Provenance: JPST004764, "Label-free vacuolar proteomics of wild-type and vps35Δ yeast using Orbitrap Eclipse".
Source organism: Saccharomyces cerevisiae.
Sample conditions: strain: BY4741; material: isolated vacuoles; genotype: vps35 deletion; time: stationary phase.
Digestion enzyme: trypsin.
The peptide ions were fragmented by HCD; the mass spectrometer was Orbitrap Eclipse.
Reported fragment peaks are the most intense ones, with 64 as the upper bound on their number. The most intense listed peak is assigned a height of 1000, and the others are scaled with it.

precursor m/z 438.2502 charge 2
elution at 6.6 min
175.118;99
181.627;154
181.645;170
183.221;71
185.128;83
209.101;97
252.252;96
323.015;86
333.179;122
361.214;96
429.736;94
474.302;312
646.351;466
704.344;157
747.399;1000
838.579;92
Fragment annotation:
175.118 → y(1)
361.214 → y(3)
474.302 → y(4)
646.351 → y(6)
747.399 → y(7)
429.736 → precursor-NH3 2+
Match: KTGDLSVR, very strong, 99%
Mods: none | Elemental formula: C36H66N12O13 | Calculated mass: 874.4872 Da | Mass error: -1.6 ppm | Bonds covered: 5 of 7 | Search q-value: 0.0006 | Source protein: V-type proton ATPase subunit C (VMA5, P31412)